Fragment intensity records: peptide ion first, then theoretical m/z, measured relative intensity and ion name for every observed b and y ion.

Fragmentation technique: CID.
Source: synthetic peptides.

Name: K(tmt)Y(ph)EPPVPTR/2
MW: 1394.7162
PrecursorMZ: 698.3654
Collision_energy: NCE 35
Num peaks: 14
373.219 20 y3
472.288 1 y4
512.259 1 b6 2+
560.786 1 b7 2+
569.341 3 y5
601.295 7 b2
611.310 2 b8 2+
666.393 100 y6
730.337 48 b3
795.436 2 y7
827.390 1 b4
924.443 4 b5
1023.511 34 b6
1221.612 3 b8

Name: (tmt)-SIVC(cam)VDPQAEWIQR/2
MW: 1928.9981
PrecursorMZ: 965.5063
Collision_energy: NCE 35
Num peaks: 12
1027.532 100 y8
1128.592 1 b8
1142.559 6 y9
1199.629 1 b9
1241.627 3 y10
1328.672 5 b10
1401.658 6 y11
1500.726 5 y12
1514.751 1 b11
1613.810 2 y13
1627.835 1 b12
1755.894 1 b13

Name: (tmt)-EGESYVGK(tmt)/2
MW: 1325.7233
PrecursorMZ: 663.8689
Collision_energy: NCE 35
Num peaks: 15
359.213 19 b1
376.276 13 y1
416.234 7 b2
433.297 37 y2
484.766 2 y7 2+
532.366 22 y3
545.277 47 b3
632.309 100 b4
695.429 17 y4
782.461 50 y5
795.372 20 b5
894.441 29 b6
911.504 7 y6
951.462 9 b7
968.525 38 y7

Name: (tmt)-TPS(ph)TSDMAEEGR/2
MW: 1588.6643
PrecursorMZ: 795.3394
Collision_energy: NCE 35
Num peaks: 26
232.140 2 y2
331.218 48 b1
346.655 3 y6 2+
361.183 13 y3
428.271 5 b2
447.685 2 y8 2+
490.226 15 y4
498.209 18 y9 2+
561.263 8 y5
581.708 8 y10 2+
595.269 8 b3
630.234 11 y11 2+
692.303 100 y6
696.317 28 b4
783.349 17 b5
807.330 7 y7
894.362 13 y8
898.376 27 b6
995.410 27 y9
1029.416 7 b7
1100.453 4 b8
1162.408 38 y10
1229.496 12 b9
1259.461 25 y11
1358.538 3 b10
1415.560 14 b11

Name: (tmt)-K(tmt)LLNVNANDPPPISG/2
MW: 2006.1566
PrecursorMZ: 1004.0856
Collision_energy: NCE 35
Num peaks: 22
373.208 2 y4
470.261 14 y5
567.314 52 y6
587.428 2 b1
606.397 1 b7 2+
663.419 2 b8 2+
682.341 2 y7
700.512 3 b2
720.932 42 b9 2+
769.459 6 b10 2+
813.596 2 b3
817.985 5 b11 2+
923.054 7 b13 2+
927.639 3 b4
966.570 7 b14 2+
981.464 1 y10
1026.708 4 b5
1140.750 2 b6
1211.788 3 b7
1325.831 6 b8
1440.858 100 b9
1537.910 3 b10

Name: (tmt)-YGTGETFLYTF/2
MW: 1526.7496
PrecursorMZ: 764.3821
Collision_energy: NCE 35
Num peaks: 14
267.134 45 y2
393.234 5 b1
430.197 32 y3
543.281 18 y4
551.303 9 b3
608.324 14 b4
690.350 27 y5
737.367 41 b5
791.397 5 y6
838.414 14 b6
985.483 50 b7
1098.567 100 b8
1135.531 5 y10
1261.630 100 b9

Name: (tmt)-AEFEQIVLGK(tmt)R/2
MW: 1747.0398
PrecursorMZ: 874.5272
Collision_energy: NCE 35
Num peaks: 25
301.207 20 b1
401.279 2 y5 2+
430.250 55 b2
521.850 18 y7 2+
532.377 7 y2
577.318 35 b3
586.372 4 y8 2+
589.398 44 y3
659.906 55 y9 2+
702.482 58 y4
706.361 87 b4
724.427 13 y10 2+
787.471 93 b10 2+
801.551 69 y5
834.419 100 b5
914.635 35 y6
947.504 71 b6
1042.693 67 y7
1046.572 75 b7
1159.656 35 b8
1171.736 44 y8
1216.677 13 b9
1318.804 55 y9
1447.847 35 y10
1573.935 38 b10

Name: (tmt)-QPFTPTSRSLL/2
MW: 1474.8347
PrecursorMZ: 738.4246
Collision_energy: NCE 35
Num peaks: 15
358.229 42 b1
559.814 3 y10 2+
572.819 12 b8 2+
575.351 2 y5
602.350 11 b3
616.335 11 b9 2+
672.877 18 b10 2+
676.399 2 y6
703.398 19 b4
773.452 15 y7
874.499 7 y8
901.498 4 b6
988.530 2 b7
1021.568 3 y9
1118.620 100 y10

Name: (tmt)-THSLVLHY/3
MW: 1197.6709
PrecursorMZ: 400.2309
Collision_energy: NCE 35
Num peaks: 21
182.081 74 y1
234.642 55 b2 2+
278.158 79 b3 2+
319.140 20 y2
322.692 5 y5 2+
331.218 39 b1
334.700 52 b4 2+
366.208 23 y6 2+
384.234 65 b5 2+
432.224 41 y3
434.737 6 y7 2+
440.776 56 b6 2+
468.277 70 b2
509.306 100 b7 2+
531.293 89 y4
555.309 17 b3
644.377 30 y5
668.393 5 b4
731.409 20 y6
767.461 5 b5
880.545 20 b6

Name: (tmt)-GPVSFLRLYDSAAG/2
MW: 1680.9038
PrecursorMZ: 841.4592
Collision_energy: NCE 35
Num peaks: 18
287.192 2 b1
483.313 3 b3
493.803 5 b7 2+
550.345 1 b8 2+
570.345 3 b4
631.877 6 b9 2+
689.390 100 b10 2+
698.367 3 y13 2+
717.413 4 b5
732.906 13 b11 2+
768.425 24 b12 2+
803.943 24 b13 2+
830.497 2 b6
965.505 1 y9
986.598 2 b7
1112.573 2 y10
1199.605 2 y11
1395.727 3 y13